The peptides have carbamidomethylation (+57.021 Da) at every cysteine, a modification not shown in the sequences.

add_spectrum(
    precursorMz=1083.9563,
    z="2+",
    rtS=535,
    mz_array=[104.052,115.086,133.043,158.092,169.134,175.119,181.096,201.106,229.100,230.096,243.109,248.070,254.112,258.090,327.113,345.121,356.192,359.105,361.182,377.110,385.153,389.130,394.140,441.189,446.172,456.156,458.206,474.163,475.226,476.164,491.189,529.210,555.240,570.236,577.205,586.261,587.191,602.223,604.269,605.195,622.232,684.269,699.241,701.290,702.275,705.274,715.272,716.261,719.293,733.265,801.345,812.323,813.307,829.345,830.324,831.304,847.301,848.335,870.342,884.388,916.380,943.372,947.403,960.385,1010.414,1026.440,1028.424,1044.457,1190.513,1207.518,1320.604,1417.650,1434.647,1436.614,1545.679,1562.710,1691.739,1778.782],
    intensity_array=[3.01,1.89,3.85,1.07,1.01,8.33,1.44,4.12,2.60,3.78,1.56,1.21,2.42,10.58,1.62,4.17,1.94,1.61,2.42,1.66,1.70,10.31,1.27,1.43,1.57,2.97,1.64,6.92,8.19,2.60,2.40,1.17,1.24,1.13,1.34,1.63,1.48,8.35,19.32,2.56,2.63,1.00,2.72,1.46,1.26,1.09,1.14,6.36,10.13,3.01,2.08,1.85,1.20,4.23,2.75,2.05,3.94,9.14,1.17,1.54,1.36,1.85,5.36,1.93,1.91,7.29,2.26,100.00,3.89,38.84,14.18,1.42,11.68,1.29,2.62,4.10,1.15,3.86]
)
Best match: MPCSEQNLYPVEDENGER
Estimated confidence: 99%
Also possible: nothing close
Monoisotopic mass: 2165.8994 Da; Explained intensity: 85%; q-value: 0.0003; Precursor neutral mass: 2165.898 Da; Order not fixed by the main ion series: M1-P2, G16-E17
What each peak is:
y1	175.119
y3	361.182
y4	475.226
y5	604.269
y6	719.293
y7	848.335
y8	947.403
y9	1044.457
y10	1207.518
y11	1320.604
y12	1434.647
y13	1562.710
y14	1691.739
y15	1778.782
b2	229.100
b3	389.130
b4	476.164
b6	733.265
b7	847.301
b8	960.385
y1-NH3	158.092
y5-H2O	586.261
y6-H2O	701.290
y6-NH3	702.275
y7-H2O	830.324
y7-NH3	831.304
y9-H2O	1026.440
y13-NH3	1545.679
b5-H2O	587.191
b8-NH3	943.372
a2	201.106
internal PC-CO	230.096
internal QN	243.109
internal CS	248.070
internal PC	258.090
internal PCS-H2O	327.113
internal PCS	345.121
internal QNL	356.192
internal CSE	377.110
internal PCSE	474.163
internal PVEDE	570.236
internal PCSEQ	602.223
internal PCSEQN	716.261
M immonium	104.052
C(cam) immonium	133.043

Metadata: Sample details: material: cells. Proteolytic enzyme: trypsin. Data acquired on Orbitrap Fusion Lumos.